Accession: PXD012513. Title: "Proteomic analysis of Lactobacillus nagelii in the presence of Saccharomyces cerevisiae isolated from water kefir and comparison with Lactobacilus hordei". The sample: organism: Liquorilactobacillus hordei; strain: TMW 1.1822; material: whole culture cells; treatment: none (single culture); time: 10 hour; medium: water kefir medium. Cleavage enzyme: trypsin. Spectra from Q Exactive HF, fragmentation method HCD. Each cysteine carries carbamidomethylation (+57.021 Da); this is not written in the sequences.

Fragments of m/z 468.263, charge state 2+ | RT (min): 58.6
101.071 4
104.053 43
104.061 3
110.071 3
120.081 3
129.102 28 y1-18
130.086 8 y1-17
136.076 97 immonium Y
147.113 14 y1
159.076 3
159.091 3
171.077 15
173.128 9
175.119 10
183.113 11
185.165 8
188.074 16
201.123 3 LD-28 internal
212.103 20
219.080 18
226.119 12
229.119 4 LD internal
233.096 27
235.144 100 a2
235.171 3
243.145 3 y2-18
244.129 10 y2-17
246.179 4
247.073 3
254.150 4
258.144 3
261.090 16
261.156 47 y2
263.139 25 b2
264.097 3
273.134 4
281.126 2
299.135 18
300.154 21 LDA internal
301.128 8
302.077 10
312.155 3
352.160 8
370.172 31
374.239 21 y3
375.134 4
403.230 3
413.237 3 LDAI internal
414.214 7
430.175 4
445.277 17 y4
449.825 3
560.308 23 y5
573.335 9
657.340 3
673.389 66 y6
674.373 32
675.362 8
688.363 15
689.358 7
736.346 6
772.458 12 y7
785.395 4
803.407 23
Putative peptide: YVLDAINK
Reliability: very strong
Elemental formula: C43H70N10O13
Protein's organism: Liquorilactobacillus hordei
Measured neutral mass: 934.511 Da